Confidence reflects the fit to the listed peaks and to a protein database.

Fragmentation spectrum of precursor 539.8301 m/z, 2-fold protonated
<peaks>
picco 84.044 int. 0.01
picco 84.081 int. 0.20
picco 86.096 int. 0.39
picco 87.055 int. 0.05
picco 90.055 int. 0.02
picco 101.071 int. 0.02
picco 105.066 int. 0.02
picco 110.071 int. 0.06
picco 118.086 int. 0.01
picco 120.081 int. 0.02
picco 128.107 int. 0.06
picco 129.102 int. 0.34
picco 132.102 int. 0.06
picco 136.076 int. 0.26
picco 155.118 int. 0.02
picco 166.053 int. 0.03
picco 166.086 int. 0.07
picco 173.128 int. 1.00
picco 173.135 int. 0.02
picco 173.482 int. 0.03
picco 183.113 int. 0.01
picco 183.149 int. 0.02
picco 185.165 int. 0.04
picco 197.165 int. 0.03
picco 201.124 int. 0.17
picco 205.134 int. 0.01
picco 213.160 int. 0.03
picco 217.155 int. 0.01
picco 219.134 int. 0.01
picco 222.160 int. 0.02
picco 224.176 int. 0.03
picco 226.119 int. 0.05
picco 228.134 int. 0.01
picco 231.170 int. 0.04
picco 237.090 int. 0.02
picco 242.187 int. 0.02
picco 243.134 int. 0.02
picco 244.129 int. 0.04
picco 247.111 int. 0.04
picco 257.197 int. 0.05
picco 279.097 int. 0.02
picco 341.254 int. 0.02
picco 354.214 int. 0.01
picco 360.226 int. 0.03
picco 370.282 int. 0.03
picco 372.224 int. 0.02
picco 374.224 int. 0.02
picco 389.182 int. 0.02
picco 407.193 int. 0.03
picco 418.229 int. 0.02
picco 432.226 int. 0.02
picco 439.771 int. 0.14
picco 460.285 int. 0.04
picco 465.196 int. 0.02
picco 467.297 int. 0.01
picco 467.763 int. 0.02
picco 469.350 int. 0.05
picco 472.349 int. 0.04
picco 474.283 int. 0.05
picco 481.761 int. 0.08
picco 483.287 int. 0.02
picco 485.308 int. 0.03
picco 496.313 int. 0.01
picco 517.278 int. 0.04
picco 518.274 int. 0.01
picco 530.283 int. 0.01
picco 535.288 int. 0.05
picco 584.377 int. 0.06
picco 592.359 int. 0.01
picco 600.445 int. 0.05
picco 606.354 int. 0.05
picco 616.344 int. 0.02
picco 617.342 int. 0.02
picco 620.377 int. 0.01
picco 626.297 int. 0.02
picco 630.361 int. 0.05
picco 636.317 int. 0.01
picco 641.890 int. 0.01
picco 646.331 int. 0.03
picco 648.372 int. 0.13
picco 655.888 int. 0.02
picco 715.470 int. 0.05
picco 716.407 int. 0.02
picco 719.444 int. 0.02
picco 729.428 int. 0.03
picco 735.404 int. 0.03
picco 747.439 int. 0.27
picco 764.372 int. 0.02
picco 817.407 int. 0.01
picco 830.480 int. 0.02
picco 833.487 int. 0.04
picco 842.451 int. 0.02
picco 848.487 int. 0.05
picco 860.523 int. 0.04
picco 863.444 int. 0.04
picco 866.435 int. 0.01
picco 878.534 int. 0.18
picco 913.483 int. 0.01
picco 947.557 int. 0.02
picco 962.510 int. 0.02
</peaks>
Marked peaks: 173.128: a2, 86.096: imm. L/I, 136.076: imm. Y, 84.081: imm. K-NH3, 878.534: y7, 201.124: b2, 439.771: y7++, 132.102: y1, 600.445: y5, 848.487: b7, 715.470: y6, 535.288: internal-YDKK, 474.283: b8++, 469.350: internal-KKLV, 257.197: internal-KK, 231.170: y2, 244.129: internal-DK, 860.523: y7-H2O, 472.349: y4, 485.308: internal-DKKL, 370.282: internal-KKL, 735.404: b6, 407.193: internal-YDK, 213.160: y2-H2O, 279.097: internal-YD, 341.254: internal-KLV, 830.480: b7-H2O, 372.224: internal-DKK, 242.187: internal-KL, 947.557: b8, 496.313: y8++, 183.113: b2-H2O
Potential peptides: {"SIYDKKLVL": "99%"}
Mods: none
Monoisotopic mass: 1077.6434 Da
Mass error: +2.1 ppm
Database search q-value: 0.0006
Protein's organism: Homo sapiens
Precursor neutral mass: 1077.646 Da
Probable co-eluting peptide: VM(ox)FGGKQVVV, 2+, precursor 540.30. Ions: 118.086: y1, 217.155: y2, 247.111: b2, 636.317: b6, 764.372: b7, 833.487: y8, 863.444: b8, 962.510: b9

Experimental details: The sample originates from Homo sapiens. Conditions of this sample: run type: fraction series; strain: SK-N-MC expressing HLA-A*02:01; material: cells; health: Ewing sarcoma; treatment: interferon gamma; dose: 100 IU/mL; time: 24 h; extract: HLA class I peptides (bb7.2 immunoprecipitation); fraction: 1. Take into account that no protease digestion was applied to these peptides. Spectra were recorded on Orbitrap Fusion using HCD fragmentation.